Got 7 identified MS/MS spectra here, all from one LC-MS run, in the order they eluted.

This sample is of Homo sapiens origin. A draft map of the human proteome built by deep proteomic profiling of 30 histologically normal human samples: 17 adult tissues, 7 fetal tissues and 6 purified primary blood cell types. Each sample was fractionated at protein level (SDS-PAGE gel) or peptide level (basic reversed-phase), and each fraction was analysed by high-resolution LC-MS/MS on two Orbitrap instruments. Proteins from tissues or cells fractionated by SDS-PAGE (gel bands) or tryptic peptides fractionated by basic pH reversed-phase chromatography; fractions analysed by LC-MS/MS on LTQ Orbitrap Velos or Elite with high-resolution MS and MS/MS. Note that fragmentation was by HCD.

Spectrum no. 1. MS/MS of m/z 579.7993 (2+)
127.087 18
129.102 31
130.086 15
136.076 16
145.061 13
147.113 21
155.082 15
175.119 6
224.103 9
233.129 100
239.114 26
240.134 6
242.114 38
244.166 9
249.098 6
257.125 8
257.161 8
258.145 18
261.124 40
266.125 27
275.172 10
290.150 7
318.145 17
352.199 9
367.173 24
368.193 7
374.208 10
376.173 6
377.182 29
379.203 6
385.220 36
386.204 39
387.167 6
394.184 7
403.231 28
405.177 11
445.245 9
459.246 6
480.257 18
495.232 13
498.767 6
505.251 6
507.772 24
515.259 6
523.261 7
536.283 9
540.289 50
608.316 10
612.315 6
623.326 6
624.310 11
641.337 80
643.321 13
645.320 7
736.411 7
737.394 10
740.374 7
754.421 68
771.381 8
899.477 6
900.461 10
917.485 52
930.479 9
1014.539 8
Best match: SGPYLTHQQK - 0.99
Elemental formula: C51H79N15O16 | Order not shown by the fragments: none
Peak identities:
127.087 18 GP-CO internal
129.102 31 y(1)-H2O
130.086 15 y(1)-NH3
136.076 16 imm Y
145.061 13 b(2)
147.113 21 y(1)
155.082 15 GP internal
175.119 6 ?
224.103 9 b(3)-H2O
233.129 100 PY-CO internal
239.114 26 TH internal
240.134 6 ?
242.114 38 b(3)
244.166 9 ?
249.098 6 ?
257.125 8 QQ internal
257.161 8 y(2)-H2O
258.145 18 y(2)-NH3
261.124 40 PY internal
266.125 27 HQ internal
275.172 10 y(2)
290.150 7 ?
318.145 17 GPY internal
352.199 9 LTH internal
367.173 24 THQ internal
368.193 7 ?
374.208 10 PYL internal
376.173 6 ?
377.182 29 a(4)
379.203 6 ?
385.220 36 y(3)-H2O
386.204 39 y(3)-NH3
387.167 6 b(4)-H2O
394.184 7 HQQ internal
403.231 28 y(3)
405.177 11 b(4)
445.245 9 ?
459.246 6 y(7)++
480.257 18 LTHQ internal
495.232 13 THQQ internal
498.767 6 y(8)-H2O++
505.251 6 ?
507.772 24 y(8)++
515.259 6 YLTH internal
523.261 7 y(4)-NH3
536.283 9 y(9)++
540.289 50 y(4)
608.316 10 ?
612.315 6 PYLTH internal
623.326 6 y(5)-H2O
624.310 11 y(5)-NH3
641.337 80 y(5)
643.321 13 ?
645.320 7 ?
736.411 7 y(6)-H2O
737.394 10 y(6)-NH3
740.374 7 PYLTHQ internal
754.421 68 y(6)
771.381 8 ?
899.477 6 y(7)-H2O
900.461 10 y(7)-NH3
917.485 52 y(7)
930.479 9 ?
1014.539 8 y(8)

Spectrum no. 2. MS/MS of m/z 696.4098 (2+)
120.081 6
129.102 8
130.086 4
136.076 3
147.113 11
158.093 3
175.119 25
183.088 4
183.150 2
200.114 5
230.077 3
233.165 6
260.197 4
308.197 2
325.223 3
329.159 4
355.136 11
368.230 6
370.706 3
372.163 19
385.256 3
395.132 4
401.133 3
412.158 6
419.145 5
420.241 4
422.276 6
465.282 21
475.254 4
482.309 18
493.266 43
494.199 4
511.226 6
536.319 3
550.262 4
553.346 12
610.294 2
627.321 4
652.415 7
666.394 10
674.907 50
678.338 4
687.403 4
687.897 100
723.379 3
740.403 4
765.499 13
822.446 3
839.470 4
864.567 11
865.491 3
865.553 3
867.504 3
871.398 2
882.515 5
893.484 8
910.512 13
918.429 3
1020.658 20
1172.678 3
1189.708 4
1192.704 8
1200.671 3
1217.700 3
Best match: [Carbamyl]-RGDGVVLVAPPLR - 0.99
Elemental formula: C61H106N20O17 | Order not shown by the fragments: G2-D3, G4-V5, P11-L12
Peak identities:
120.081 6 ?
129.102 8 ?
130.086 4 ?
136.076 3 ?
147.113 11 ?
158.093 3 y(1)-NH3
175.119 25 y(1)
183.088 4 ?
183.150 2 ?
200.114 5 b(1)
230.077 3 GDG internal
233.165 6 ?
260.197 4 ?
308.197 2 PPL internal
325.223 3 ?
329.159 4 ?
355.136 11 b(3)-NH3
368.230 6 y(3)-NH3
370.706 3 b(7)++
372.163 19 b(3)
385.256 3 y(3)
395.132 4 ?
401.133 3 ?
412.158 6 b(4)-NH3
419.145 5 ?
420.241 4 b(8)++
422.276 6 ?
465.282 21 y(4)-NH3
475.254 4 ?
482.309 18 y(4)
493.266 43 ?
494.199 4 ?
511.226 6 b(5)-NH3
536.319 3 y(5)-NH3
550.262 4 ?
553.346 12 y(5)
610.294 2 b(6)-NH3
627.321 4 b(6)
652.415 7 y(6)
666.394 10 ?
674.907 50 ?
678.338 4 ?
687.403 4 precursor-H2O++
687.897 100 precursor-NH3++
723.379 3 b(7)-NH3
740.403 4 b(7)
765.499 13 y(7)
822.446 3 b(8)-NH3
839.470 4 b(8)
864.567 11 y(8)
865.491 3 ?
865.553 3 ?
867.504 3 ?
871.398 2 ?
882.515 5 a(9)
893.484 8 b(9)-NH3
910.512 13 b(9)
918.429 3 ?
1020.658 20 y(10)
1172.678 3 ?
1189.708 4 a(12)
1192.704 8 y(12)
1200.671 3 b(12)-NH3
1217.700 3 b(12)

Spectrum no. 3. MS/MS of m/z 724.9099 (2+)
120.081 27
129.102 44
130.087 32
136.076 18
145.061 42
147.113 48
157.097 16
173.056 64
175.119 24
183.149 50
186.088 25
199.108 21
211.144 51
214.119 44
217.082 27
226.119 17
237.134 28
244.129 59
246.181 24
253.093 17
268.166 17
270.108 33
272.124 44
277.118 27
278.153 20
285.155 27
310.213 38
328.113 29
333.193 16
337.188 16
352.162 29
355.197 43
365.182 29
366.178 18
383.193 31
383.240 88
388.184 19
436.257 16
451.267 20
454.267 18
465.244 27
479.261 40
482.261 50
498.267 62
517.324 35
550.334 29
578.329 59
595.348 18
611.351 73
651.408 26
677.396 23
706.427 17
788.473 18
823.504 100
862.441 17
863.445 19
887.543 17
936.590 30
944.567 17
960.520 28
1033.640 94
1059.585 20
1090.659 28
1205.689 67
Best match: SGVN[Deamidated]GPLVILDHVK - 0.99
Elemental formula: C65H109N17O20 | Order not shown by the fragments: S1-G2, V8-I9
Peak identities:
120.081 27 ?
129.102 44 y(1)-H2O
130.087 32 y(1)-NH3
136.076 18 ?
145.061 42 b(2)
147.113 48 y(1)
157.097 16 ?
173.056 64 ?
175.119 24 ?
183.149 50 ?
186.088 25 ?
199.108 21 ?
211.144 51 ?
214.119 44 ?
217.082 27 ?
226.119 17 b(3)-H2O
237.134 28 ?
244.129 59 b(3)
246.181 24 y(2)
253.093 17 ?
268.166 17 GPL internal
270.108 33 N[Deamidated]GP internal
272.124 44 GVN[Deamidated] internal
277.118 27 ?
278.153 20 ?
285.155 27 ?
310.213 38 PLV internal
328.113 29 ?
333.193 16 ?
337.188 16 ?
352.162 29 DHV internal
355.197 43 ?
365.182 29 ?
366.178 18 LDH internal
383.193 31 N[Deamidated]GPL internal
383.240 88 y(3)
388.184 19 ?
436.257 16 ?
451.267 20 ?
454.267 18 ?
465.244 27 LDHV internal
479.261 40 ILDH internal
482.261 50 ?
498.267 62 y(4)
517.324 35 y(9)++
550.334 29 ?
578.329 59 ?
595.348 18 ?
611.351 73 y(5)
651.408 26 PLVILD internal
677.396 23 ?
706.427 17 y(6)-H2O
788.473 18 ?
823.504 100 y(7)
862.441 17 ?
863.445 19 ?
887.543 17 ?
936.590 30 y(8)
944.567 17 ?
960.520 28 ?
1033.640 94 y(9)
1059.585 20 ?
1090.659 28 y(10)
1205.689 67 y(11)

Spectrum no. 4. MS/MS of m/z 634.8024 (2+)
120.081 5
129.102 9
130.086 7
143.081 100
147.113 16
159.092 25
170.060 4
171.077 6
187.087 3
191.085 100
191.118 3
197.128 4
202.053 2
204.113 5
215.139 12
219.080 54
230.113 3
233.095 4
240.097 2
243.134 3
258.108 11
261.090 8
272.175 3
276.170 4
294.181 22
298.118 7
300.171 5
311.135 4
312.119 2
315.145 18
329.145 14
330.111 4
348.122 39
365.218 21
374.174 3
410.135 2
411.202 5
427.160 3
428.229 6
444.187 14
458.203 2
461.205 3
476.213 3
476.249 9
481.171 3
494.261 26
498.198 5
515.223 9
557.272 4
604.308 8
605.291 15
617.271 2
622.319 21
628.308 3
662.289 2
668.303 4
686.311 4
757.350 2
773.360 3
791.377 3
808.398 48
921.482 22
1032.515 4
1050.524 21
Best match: SMELWQEAFK - 0.99
Elemental formula: C58H85N13O17S | Order not shown by the fragments: S1-M2
Peak identities:
120.081 5 imm F
129.102 9 y(1)-H2O
130.086 7 y(1)-NH3
143.081 100 ?
147.113 16 y(1)
159.092 25 imm W
170.060 4 ?
171.077 6 ?
187.087 3 ?
191.085 100 a(2)
191.118 3 ?
197.128 4 ?
202.053 2 ?
204.113 5 ?
215.139 12 EL-CO internal
219.080 54 b(2)
230.113 3 QE-CO internal
233.095 4 ME-CO internal
240.097 2 QE-H2O internal
243.134 3 EL internal
258.108 11 QE internal
261.090 8 ME internal
272.175 3 LW-CO internal
276.170 4 y(2)-H2O
294.181 22 y(2)
298.118 7 ?
300.171 5 LW internal
311.135 4 QEA-H2O internal
312.119 2 ?
315.145 18 WQ internal
329.145 14 QEA internal
330.111 4 b(3)-H2O
348.122 39 b(3)
365.218 21 y(3)
374.174 3 MEL internal
410.135 2 ?
411.202 5 ?
427.160 3 ?
428.229 6 LWQ internal
444.187 14 WQE internal
458.203 2 ?
461.205 3 b(4)
476.213 3 QEAF internal
476.249 9 y(4)-H2O
481.171 3 ?
494.261 26 y(4)
498.198 5 ?
515.223 9 WQEA internal
557.272 4 ELWQ internal
604.308 8 y(5)-H2O
605.291 15 y(5)-NH3
617.271 2 ?
622.319 21 y(5)
628.308 3 ?
662.289 2 ?
668.303 4 ?
686.311 4 ?
757.350 2 ?
773.360 3 ?
791.377 3 y(6)-NH3
808.398 48 y(6)
921.482 22 y(7)
1032.515 4 y(8)-H2O
1050.524 21 y(8)

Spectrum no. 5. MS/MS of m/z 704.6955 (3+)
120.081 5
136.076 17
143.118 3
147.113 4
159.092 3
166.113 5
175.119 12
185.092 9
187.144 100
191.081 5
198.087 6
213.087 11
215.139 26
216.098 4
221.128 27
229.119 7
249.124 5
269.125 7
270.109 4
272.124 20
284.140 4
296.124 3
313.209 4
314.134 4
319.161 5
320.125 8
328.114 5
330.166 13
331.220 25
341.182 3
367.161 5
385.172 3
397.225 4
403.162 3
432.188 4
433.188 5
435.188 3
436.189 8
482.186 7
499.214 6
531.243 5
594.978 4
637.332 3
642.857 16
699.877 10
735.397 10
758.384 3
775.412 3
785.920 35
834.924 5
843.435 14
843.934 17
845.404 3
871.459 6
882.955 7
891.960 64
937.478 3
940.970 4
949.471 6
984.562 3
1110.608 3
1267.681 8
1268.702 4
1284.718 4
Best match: TLDPDTANPWLILSEDRR - 0.99
Elemental formula: C92H146N26O31 | Order not shown by the fragments: T1-L2, P9-I12, L13-D16
Peak identities:
120.081 5 ?
136.076 17 ?
143.118 3 ?
147.113 4 ?
159.092 3 imm W
166.113 5 y(2)++
175.119 12 y(1)
185.092 9 DP-CO internal
187.144 100 a(2)
191.081 5 ?
198.087 6 ?
213.087 11 DP internal
215.139 26 b(2)
216.098 4 ?
221.128 27 ?
229.119 7 LD internal
249.124 5 ?
269.125 7 ?
270.109 4 ?
272.124 20 ?
284.140 4 PW internal
296.124 3 PDT-H2O internal
313.209 4 y(2)-H2O
314.134 4 PDT internal
319.161 5 ?
320.125 8 ?
328.114 5 DPD internal
330.166 13 b(3)
331.220 25 y(2)
341.182 3 ?
367.161 5 ?
385.172 3 PDTA internal
397.225 4 PWL internal
403.162 3 ?
432.188 4 ?
433.188 5 ?
435.188 3 ?
436.189 8 ?
482.186 7 ?
499.214 6 PDTAN internal
531.243 5 ?
594.978 4 y(15)+++
637.332 3 ?
642.857 16 y(10)++
699.877 10 y(11)++
735.397 10 y(12)++
758.384 3 y(6)-NH3
775.412 3 y(6)
785.920 35 y(13)++
834.924 5 y(14)-NH3++
843.435 14 y(14)++
843.934 17 y(14)++ M+1
845.404 3 ?
871.459 6 y(7)-NH3
882.955 7 y(15)-H2O++
891.960 64 y(15)++
937.478 3 ?
940.970 4 ?
949.471 6 y(16)++
984.562 3 ?
1110.608 3 ?
1267.681 8 y(10)-NH3
1268.702 4 ?
1284.718 4 ?

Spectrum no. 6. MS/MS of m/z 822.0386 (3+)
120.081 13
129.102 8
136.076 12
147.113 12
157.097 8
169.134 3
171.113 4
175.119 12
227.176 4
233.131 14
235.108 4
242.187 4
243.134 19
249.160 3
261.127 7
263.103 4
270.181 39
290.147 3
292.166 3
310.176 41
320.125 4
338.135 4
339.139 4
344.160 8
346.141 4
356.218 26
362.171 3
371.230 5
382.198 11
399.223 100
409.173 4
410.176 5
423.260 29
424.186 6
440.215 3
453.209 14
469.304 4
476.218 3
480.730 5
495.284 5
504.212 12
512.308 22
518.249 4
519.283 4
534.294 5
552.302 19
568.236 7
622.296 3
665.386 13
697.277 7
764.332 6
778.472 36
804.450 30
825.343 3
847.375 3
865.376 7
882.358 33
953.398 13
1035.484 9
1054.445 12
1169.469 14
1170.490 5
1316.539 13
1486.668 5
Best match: M[Oxidation]IGGEPYTLGLFDTAGQEDYDR - 0.99
Elemental formula: C107H158N26O39S | Order not shown by the fragments: M1-I2, G3-E5, P6-Y7, L9-G10
Peak identities:
120.081 13 imm F
129.102 8 ?
136.076 12 imm Y
147.113 12 ?
157.097 8 ?
169.134 3 ?
171.113 4 ?
175.119 12 y(1)
227.176 4 ?
233.131 14 a(2)
235.108 4 ?
242.187 4 ?
243.134 19 ?
249.160 3 ?
261.127 7 b(2)
263.103 4 ?
270.181 39 ?
290.147 3 y(2)
292.166 3 ?
310.176 41 ?
320.125 4 ?
338.135 4 ?
339.139 4 ?
344.160 8 PYT-H2O internal
346.141 4 ?
356.218 26 ?
362.171 3 PYT internal
371.230 5 ?
382.198 11 ?
399.223 100 ?
409.173 4 ?
410.176 5 ?
423.260 29 ?
424.186 6 ?
440.215 3 b(5)-CH4SO
453.209 14 y(3)
469.304 4 ?
476.218 3 a(5)
480.730 5 ?
495.284 5 ?
504.212 12 b(5)
512.308 22 ?
518.249 4 ?
519.283 4 ?
534.294 5 ?
552.302 19 ?
568.236 7 y(4)
622.296 3 ?
665.386 13 ?
697.277 7 y(5)
764.332 6 b(7)
778.472 36 ?
804.450 30 ?
825.343 3 y(6)
847.375 3 b(8)-H2O
865.376 7 b(8)
882.358 33 y(7)
953.398 13 y(8)
1035.484 9 b(10)
1054.445 12 y(9)
1169.469 14 y(10)
1170.490 5 ?
1316.539 13 y(11)
1486.668 5 ?

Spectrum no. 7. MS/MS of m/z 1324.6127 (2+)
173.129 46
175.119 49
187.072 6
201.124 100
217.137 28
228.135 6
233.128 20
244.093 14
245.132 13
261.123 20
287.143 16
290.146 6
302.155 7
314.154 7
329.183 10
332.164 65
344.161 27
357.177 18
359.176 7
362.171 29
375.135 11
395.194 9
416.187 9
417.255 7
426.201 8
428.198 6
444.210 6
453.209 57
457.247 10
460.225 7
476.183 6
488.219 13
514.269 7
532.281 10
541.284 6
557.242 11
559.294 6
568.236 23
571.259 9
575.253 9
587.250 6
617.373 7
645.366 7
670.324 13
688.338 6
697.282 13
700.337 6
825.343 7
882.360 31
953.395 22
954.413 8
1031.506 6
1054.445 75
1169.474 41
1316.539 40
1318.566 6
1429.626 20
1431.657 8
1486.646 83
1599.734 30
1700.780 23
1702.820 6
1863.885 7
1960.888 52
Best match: TVMIGGEPYTLGLFDTAGQEDYDR - 0.99
Elemental formula: C116H174N28O41S | Order not shown by the fragments: T1-V2, I4-G6, P8-Y9
Peak identities:
173.129 46 a(2)
175.119 49 y(1)
187.072 6 GE internal
201.124 100 b(2)
217.137 28 MI-CO internal
228.135 6 IGG internal
233.128 20 PY-CO internal
244.093 14 GGE internal
245.132 13 MI internal
261.123 20 PY internal
287.143 16 ?
290.146 6 y(2)
302.155 7 MIG internal
314.154 7 b(3)-H2O
329.183 10 ?
332.164 65 b(3)
344.161 27 PYT-H2O internal
357.177 18 IGGE internal
359.176 7 MIGG internal
362.171 29 PYT internal
375.135 11 ?
395.194 9 ?
416.187 9 ?
417.255 7 ?
426.201 8 ?
428.198 6 ?
444.210 6 ?
453.209 57 y(3)
457.247 10 ?
460.225 7 ?
476.183 6 ?
488.219 13 ?
514.269 7 ?
532.281 10 PYTLG internal
541.284 6 b(6)-H2O
557.242 11 ?
559.294 6 b(6)
568.236 23 y(4)
571.259 9 ?
575.253 9 ?
587.250 6 ?
617.373 7 ?
645.366 7 ?
670.324 13 b(7)-H2O
688.338 6 b(7)
697.282 13 y(5)
700.337 6 ?
825.343 7 y(6)
882.360 31 y(7)
953.395 22 y(8)
954.413 8 ?
1031.506 6 ?
1054.445 75 y(9)
1169.474 41 y(10)
1316.539 40 y(11)
1318.566 6 ?
1429.626 20 y(12)
1431.657 8 ?
1486.646 83 y(13)
1599.734 30 y(14)
1700.780 23 y(15)
1702.820 6 ?
1863.885 7 ?
1960.888 52 y(17)